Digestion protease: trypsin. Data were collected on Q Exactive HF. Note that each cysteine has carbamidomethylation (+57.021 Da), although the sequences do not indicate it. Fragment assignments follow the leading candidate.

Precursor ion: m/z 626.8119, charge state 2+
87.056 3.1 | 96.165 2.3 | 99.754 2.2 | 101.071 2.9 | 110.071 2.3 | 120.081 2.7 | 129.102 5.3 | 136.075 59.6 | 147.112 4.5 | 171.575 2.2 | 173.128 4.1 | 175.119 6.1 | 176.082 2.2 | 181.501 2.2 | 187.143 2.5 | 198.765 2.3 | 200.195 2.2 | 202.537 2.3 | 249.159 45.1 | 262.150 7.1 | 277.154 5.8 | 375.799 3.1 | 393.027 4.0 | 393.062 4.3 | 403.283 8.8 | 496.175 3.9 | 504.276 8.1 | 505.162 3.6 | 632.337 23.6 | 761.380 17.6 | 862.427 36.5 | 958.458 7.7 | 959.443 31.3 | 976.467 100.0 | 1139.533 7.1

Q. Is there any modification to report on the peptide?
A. Negative.

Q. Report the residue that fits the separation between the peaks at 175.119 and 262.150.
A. The spacing comes out at 87.031. That corresponds to serine (S), residue mass 87.032.

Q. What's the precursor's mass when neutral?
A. First m/z − 1.00728, then × 2: 1251.609 Da.

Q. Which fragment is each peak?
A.
  175.12 y1 +R
  262.15 y2 +S
  504.28 y4 +EI
  632.34 y5 +Q
  761.38 y6 +E
  862.43 y7 +T
  976.47 y8 +N
  1139.53 y9 +Y
  277.15 b2 +LY
  958.46 y8-H2O
  959.44 y8-NH3
  249.16 a2
  87.06 immonium N
  101.07 immonium Q
  136.08 immonium Y

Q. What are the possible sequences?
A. LYNTEQEISR
Confidence: firm

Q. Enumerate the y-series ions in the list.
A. y1, y2, y4, y5, y6, y7, y8 and y9.

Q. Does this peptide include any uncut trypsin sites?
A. Missed cleavages: none.

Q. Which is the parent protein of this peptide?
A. Spingomyelin synthetase-related (A0A3Q0KPS1), residues 109 to 118.

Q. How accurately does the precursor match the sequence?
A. The error is -0.2 ppm relative to the theoretical m/z of 626.8120.